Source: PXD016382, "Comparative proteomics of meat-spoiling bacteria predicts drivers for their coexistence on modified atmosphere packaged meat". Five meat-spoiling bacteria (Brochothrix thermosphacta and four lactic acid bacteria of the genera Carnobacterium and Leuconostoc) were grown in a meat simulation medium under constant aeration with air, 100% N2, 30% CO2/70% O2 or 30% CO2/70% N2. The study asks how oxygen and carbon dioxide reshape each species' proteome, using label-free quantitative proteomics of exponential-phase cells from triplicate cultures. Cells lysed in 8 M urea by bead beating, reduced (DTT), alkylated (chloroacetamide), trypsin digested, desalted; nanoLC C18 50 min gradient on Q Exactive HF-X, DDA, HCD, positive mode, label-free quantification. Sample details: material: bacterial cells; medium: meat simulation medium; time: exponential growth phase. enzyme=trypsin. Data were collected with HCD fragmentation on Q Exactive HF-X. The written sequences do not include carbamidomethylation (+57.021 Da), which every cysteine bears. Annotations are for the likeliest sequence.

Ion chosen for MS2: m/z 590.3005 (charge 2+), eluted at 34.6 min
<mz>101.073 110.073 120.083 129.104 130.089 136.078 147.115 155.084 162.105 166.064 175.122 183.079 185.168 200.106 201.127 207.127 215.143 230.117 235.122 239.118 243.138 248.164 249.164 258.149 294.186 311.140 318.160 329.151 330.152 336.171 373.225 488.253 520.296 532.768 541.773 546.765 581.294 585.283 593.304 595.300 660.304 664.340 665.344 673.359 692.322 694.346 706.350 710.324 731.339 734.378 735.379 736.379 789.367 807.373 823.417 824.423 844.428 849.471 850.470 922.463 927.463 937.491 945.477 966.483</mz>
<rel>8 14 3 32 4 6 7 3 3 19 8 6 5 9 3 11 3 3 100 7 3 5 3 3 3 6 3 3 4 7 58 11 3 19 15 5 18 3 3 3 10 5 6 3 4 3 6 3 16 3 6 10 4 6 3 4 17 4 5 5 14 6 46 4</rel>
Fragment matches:
ion	m/z
b2	235.122
y3	373.225
y9	945.477
y10-H2O 2+	532.768
precursor-H2O 2+	581.294
y8	844.428
y7	731.339
y10 2+	541.773
H immonium	110.073
y9-H2O	927.463
a2	207.127
y4	488.253
y6	660.304
y1	175.122
b3	336.171
internal HT	239.118
b8	807.373
b8-H2O	789.367
b3-H2O	318.160
internal TL	215.143
b5	520.296
Hits:
1. PHTLAGDDPTR	0.99
Calculated mass: 1178.5680 Da
Precursor mass error: +15.6 ppm
Bond coverage: 8 of 10
Organism: Brochothrix thermosphacta
Measured neutral mass: 1178.586 Da
Termini: one end was not made by the enzyme
Order taken from the database: G6-D7, P9-T10